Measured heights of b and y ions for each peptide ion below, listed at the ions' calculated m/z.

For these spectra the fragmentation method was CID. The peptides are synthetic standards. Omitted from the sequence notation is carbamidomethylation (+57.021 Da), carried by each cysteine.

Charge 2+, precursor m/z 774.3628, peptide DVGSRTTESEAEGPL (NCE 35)
229.15	160 <y2>
286.18	360 <y3>
415.22	150 <y4>
486.26	230 <y5>
515.26	60 <b5>
567.26	20 <b11^2+>
615.30	110 <y6>
616.30	80 <b6>
631.78	40 <b12^2+>
638.80	20 <y12^2+>
660.29	120 <b13^2+>
667.32	220 <y13^2+>
702.33	350 <y7>
708.82	310 <b14^2+>
716.85	130 <y14^2+>
717.35	180 <b7>
831.37	60 <y8>
846.40	500 <b8>
932.42	50 <y9>
933.43	170 <b9>
1033.47	60 <y10>
1062.47	490 <b10>
1133.51	519 <b11>
1189.57	20 <y11>
1262.55	999 <b12>
1319.57	709 <b13>
1333.62	10 <y13>

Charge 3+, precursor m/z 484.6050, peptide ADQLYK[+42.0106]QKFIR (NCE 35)
187.07	110 <b2>
282.19	30 <y4^2+>
288.20	10 <y2>
315.13	110 <b3>
346.22	30 <y5^2+>
428.21	100 <b4>
431.27	230 <y6^2+>
435.27	100 <y3>
509.27	40 <b8^2+>
512.80	999 <y7^2+>
569.34	669 <y8^2+>
591.28	50 <b5>
633.37	759 <y9^2+>
691.42	130 <y5>
761.38	10 <b6>
889.44	10 <b7>

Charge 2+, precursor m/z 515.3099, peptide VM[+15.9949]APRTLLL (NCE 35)
245.19	110 <y2>
247.11	190 <b2>
318.15	150 <b3>
393.22	260 <b7^2+>
449.76	999 <b8^2+>
459.32	30 <y4>
465.78	80 <y8^2+>
571.30	20 <b5>
615.42	10 <y5>
672.35	20 <b6>
712.47	320 <y6>
783.51	679 <y7>
785.43	350 <b7>
898.52	260 <b8>
930.54	20 <y8>

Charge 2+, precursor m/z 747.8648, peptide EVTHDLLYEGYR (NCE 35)
395.20	300 <y3>
400.70	200 <y6^2+>
467.22	200 <b4>
486.25	400 <b8^2+>
524.25	200 <y4>
582.25	599 <b5>
583.29	699 <y9^2+>
633.81	999 <y10^2+>
683.34	200 <y11^2+>
687.31	699 <y5>
695.34	300 <b6>
800.39	500 <y6>
808.42	200 <b7>
913.48	400 <y7>
1028.50	699 <y8>
1100.53	100 <b9>
1165.56	200 <y9>
1266.61	100 <y10>

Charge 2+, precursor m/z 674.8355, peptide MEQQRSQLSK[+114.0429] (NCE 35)
261.09	390 <b2>
348.19	689 <y2>
389.15	50 <b3>
444.70	10 <b7^2+>
461.27	270 <y3>
501.25	20 <b8^2+>
517.21	50 <b4>
544.76	180 <b9^2+>
589.33	20 <y4>
609.32	110 <y9^2+>
760.34	100 <b6>
832.46	130 <y6>
888.40	400 <b7>
960.52	100 <y7>
1001.48	999 <b8>
1088.52	539 <b9>

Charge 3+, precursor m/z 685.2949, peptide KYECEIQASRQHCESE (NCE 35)
235.09	20 <y2>
421.21	20 <b3>
476.22	10 <b7^2+>
511.73	20 <b8^2+>
516.71	30 <y8^2+>
524.17	90 <y4>
552.23	30 <y9^2+>
555.25	70 <b9^2+>
616.26	20 <y10^2+>
633.30	50 <b10^2+>
661.22	40 <y5>
672.80	20 <y11^2+>
697.33	40 <b11^2+>
710.28	40 <b5>
737.32	20 <y12^2+>
765.86	380 <b12^2+>
817.34	160 <y13^2+>
823.37	40 <b6>
845.87	180 <b13^2+>
881.86	300 <y14^2+>
910.40	170 <b14^2+>
945.38	60 <y7>
951.42	20 <b7>
953.91	90 <b15^2+>
963.39	999 <y15^2+>
1032.42	20 <y8>
1103.45	30 <y9>
1231.51	20 <y10>

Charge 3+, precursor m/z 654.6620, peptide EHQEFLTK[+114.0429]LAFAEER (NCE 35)
267.11	40 <b2>
304.16	340 <y2>
326.16	20 <y5^2+>
395.17	20 <b3>
418.22	20 <y7^2+>
433.20	180 <y3>
504.24	400 <y4>
524.21	50 <b4>
539.29	150 <y8^2+>
564.28	70 <b8^2+>
589.81	310 <y9^2+>
620.82	100 <b9^2+>
646.35	20 <y10^2+>
671.28	80 <b5>
719.89	60 <y11^2+>
722.35	999 <y6>
729.87	140 <b11^2+>
765.39	50 <b12^2+>
784.36	300 <b6>
829.91	50 <b13^2+>
835.43	390 <y7>
848.44	130 <y13^2+>
885.41	160 <b7>
894.43	50 <b14^2+>
1077.57	20 <y8>